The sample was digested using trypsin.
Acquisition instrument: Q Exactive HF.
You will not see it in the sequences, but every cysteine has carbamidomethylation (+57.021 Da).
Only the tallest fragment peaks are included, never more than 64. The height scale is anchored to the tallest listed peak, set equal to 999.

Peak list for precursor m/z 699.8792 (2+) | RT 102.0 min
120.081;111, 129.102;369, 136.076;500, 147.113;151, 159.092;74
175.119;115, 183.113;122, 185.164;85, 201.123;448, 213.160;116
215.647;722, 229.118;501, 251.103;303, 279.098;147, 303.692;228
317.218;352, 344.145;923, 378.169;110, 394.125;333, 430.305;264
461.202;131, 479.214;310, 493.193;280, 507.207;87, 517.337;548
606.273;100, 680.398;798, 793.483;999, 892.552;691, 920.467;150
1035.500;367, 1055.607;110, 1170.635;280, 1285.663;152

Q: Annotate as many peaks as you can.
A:
m/z 147.113: y1
m/z 317.218: y3
m/z 430.305: y4
m/z 517.337: y5
m/z 680.398: y6
m/z 793.483: y7
m/z 892.552: y8
m/z 1055.607: y9
m/z 1170.635: y10
m/z 1285.663: y11
m/z 229.118: b2
m/z 344.145: b3
m/z 507.207: b4
m/z 606.273: b5
m/z 129.102: y1-H2O
m/z 201.123: a2
m/z 479.214: a4
m/z 185.164: int VL-CO
m/z 213.160: int VL
m/z 251.103: int YS
m/z 279.098: int DY
m/z 378.169: int DYV
m/z 394.125: int DDY
m/z 493.193: int DDYV
m/z 136.076: imm Y

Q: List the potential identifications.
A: IDDYVLYSLGIK
Chance of being right: 0.99
Could also be: none

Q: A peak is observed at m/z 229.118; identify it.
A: The ion at m/z 229.118 is b2, corresponding to the first 2 residues (ID), charge 1+.

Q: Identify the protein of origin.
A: ATP-binding cassette domain-containing protein (IGS65_001580, A0AAX1K491), residues 462 to 473; it is shared, with other genes numbering 3.